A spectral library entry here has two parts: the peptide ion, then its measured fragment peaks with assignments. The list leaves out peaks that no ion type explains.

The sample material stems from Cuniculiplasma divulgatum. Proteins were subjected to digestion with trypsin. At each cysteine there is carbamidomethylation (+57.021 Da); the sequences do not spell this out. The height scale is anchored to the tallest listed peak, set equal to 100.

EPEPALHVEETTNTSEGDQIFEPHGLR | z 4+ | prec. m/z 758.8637
290.170 1 y5++
345.223 1 y3
506.225 1 b5-H2O
579.336 12 y5
634.825 2 y11++
699.349 2 y12++
708.382 3 y6
756.380 1 b7-H2O
855.450 15 y7
968.537 3 y8
984.484 2 b9-H2O
1096.593 1 y9
1113.528 4 b10-H2O
1214.579 3 b11-H2O
1315.628 2 b12-H2O
1429.675 2 b26++
1484.717 9 y13
1530.718 3 b14-H2O
1585.758 4 y14
1699.808 5 y15
2677.299 1 y24
3032.437 100 precursor
Reliability: very high, 99%

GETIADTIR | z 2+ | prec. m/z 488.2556
159.075 9 a2
270.105 16 b3-H2O
271.176 4 y2-NH3
288.116 13 b3
288.201 5 y2
383.190 4 b4-H2O
386.224 2 y7-H2O++
389.248 11 y3
401.204 4 b4
504.276 17 y4
575.316 100 y5
688.400 26 y6
789.448 17 y7
Reliability: very high, 99%